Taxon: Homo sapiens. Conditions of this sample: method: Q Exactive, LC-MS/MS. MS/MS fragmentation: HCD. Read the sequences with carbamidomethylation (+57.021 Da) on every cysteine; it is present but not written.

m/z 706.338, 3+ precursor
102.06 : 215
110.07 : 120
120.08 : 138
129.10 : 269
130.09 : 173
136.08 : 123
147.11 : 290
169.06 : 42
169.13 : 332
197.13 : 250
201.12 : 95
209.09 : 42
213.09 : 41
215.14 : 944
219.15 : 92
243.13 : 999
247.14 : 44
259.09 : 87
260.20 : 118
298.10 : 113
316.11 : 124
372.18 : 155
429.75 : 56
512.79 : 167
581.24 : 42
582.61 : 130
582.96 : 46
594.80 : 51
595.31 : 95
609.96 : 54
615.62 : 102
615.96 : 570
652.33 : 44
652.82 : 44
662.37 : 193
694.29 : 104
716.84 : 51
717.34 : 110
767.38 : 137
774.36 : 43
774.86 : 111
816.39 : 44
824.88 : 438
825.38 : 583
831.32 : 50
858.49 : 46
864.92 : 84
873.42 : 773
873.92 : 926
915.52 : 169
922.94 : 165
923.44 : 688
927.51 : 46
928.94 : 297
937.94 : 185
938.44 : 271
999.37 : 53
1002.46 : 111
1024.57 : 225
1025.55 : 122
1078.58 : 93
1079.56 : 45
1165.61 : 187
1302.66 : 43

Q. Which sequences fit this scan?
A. LEEPDSSGHSYGPVSSEVIK
Confidence: secure

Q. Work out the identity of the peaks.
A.
mz,ion
243.13,b2
215.14,a2
873.92,y17++ isotope
873.42,y17++
825.38,y16++ isotope
824.88,y16++
169.13,int(PV-CO)
928.94,y18-H2O++
147.11,y1
938.44,y18++ isotope
129.10,y1-H2O
197.13,int(PV)
102.06,immonium E
662.37,y6
1165.61,y11
937.94,y18++
130.09,y1-NH3
915.52,y9
372.18,b3
767.38,y15++
582.61,y17+++
136.08,immonium Y
110.07,immonium H
260.20,y2
1002.46,y19++
1078.58,y10
259.09,int(EE)
864.92,y17-NH3++
429.75,y8++
858.49,y8
816.39,y16-NH3++
1302.66,y12
213.09,int(PD)